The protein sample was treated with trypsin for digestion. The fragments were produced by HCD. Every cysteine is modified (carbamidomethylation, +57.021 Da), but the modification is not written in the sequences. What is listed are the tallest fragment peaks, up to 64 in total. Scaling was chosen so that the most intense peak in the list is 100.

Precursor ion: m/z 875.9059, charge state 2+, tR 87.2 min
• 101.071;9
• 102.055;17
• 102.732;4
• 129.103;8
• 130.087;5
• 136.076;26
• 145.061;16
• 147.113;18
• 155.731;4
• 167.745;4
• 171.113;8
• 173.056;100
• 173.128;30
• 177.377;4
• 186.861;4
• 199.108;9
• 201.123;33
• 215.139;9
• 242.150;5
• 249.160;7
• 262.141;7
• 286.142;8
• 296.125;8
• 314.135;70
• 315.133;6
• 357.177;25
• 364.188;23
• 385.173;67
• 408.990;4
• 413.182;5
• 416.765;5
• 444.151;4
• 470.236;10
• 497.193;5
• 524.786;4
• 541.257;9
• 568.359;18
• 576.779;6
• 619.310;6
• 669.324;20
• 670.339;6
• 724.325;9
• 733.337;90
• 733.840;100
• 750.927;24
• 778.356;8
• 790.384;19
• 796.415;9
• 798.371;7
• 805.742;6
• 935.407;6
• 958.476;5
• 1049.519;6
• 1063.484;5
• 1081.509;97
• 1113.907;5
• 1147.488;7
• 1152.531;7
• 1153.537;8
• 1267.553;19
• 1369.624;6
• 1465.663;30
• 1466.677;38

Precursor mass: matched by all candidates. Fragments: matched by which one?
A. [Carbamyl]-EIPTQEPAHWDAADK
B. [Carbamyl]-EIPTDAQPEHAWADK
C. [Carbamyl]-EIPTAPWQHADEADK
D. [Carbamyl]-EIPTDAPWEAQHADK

Selected: D, [Carbamyl]-EIPTDAPWEAQHADK.

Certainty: high
Marked peaks:
y1 147.113
y2 262.141
y4 470.236
y6 669.324
y7 798.371
y9 1081.509
y9++ 541.257
y10 1152.531
y10++ 576.779
y11 1267.553
y13 1465.663
y13++ 733.337
b1 173.056
b2 286.142
b10 1153.537
y1-H2O 129.103
y1-NH3 130.087
y9-H2O 1063.484
y13-H2O++ 724.325
b8-H2O 935.407
a1 145.061
internal PT-CO 171.113
internal PT 199.108
internal PTD-H2O 296.125
internal PTD 314.135
internal PTDA 385.173
internal PWE 413.182
Q immonium 101.071
E immonium 102.055
y13++ isotope 733.840
y13 isotope 1466.677